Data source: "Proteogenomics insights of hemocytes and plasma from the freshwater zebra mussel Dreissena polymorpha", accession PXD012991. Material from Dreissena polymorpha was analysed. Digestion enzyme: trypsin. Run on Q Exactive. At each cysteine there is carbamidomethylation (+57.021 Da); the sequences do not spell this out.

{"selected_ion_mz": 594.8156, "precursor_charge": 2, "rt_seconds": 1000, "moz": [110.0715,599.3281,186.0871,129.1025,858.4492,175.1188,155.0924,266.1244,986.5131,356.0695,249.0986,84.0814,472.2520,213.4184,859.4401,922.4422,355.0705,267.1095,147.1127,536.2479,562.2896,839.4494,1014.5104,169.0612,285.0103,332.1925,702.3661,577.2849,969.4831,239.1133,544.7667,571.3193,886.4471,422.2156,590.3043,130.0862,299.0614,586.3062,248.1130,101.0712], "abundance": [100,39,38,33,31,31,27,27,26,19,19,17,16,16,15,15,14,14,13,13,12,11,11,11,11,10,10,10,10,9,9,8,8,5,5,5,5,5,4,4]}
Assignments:
101.0712,Q immonium
169.0612,b2-NH3+
175.1188,y1+
186.0871,b2+
586.3062,p-NH3++
590.3043,b5+
599.3281,y6+
839.4494,y8-NH3+
886.4471,b9+
986.5131,y9-NH3+
1014.5104,b10+
Interpretation: GQFTRPAGAQR - 0.90
Modified residues: none; Formula: C50H81N19O15; Theoretical neutral mass: 1187.6160 Da; Precursor error: +0.6 ppm; Intensity explained: 28%; Cleavages seen: 4 of 10; Protein: Myosin motor domain-containing protein (DPMN_000729, A0A9D4MHX9); Protein's organism: Dreissena polymorpha; Neutral mass: 1187.617 Da